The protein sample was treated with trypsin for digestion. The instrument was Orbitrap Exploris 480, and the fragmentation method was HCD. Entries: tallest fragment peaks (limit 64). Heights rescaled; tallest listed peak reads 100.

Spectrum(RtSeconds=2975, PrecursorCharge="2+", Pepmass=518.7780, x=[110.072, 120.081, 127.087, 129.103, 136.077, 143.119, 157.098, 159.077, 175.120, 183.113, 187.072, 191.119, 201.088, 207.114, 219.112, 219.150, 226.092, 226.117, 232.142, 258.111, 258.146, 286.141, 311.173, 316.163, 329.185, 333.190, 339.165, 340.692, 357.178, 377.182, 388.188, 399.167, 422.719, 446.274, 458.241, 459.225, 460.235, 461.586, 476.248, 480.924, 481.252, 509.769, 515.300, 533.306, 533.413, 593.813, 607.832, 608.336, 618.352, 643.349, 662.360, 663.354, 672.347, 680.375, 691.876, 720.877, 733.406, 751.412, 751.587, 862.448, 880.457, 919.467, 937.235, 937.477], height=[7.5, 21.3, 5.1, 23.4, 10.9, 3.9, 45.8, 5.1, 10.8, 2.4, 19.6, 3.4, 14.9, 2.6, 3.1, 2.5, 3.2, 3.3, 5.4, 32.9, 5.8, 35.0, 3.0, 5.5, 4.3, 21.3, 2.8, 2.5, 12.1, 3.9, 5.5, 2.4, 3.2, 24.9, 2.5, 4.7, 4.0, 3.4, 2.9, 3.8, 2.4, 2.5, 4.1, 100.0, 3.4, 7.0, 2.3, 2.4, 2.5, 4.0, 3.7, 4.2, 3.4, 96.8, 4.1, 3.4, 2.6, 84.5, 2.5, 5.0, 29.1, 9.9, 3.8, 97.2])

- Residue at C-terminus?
  Arginine (R).

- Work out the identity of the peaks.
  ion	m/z
y1	175.120
y2	232.142
y3	333.190
y4	446.274
y5	533.306
y6	680.375
y6^2+	340.692
y7	751.412
y8	880.457
y9	937.477
b2	157.098
b3	286.141
b4	357.178
y3-NH3	316.163
y5-H2O	515.300
y6-H2O	662.360
y6-NH3	663.354
y7-H2O	733.406
y9-H2O	919.467
y9-H2O^2+	460.235
b4-H2O	339.165
a2	129.103
a3	258.146
a4	329.185
prec-H2O^2+	509.769
TG internal	159.077
GE internal	187.072
AF-CO internal	191.119
EA internal	201.088
AF internal	219.112
GEA internal	258.111
Imm-F	120.081

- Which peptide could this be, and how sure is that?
  VGEAFSLTGR, 0.99

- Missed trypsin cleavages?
  No, none.

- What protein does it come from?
  Titin (TTN, A0ABM5EUM0, Pogona vitticeps), residues 18907 to 18916.

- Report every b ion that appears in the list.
  b2, b3 and b4.

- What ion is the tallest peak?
  m/z: 533.306 | Ion: y5 | Description: the last 5 residues (SLTGR), charge 1+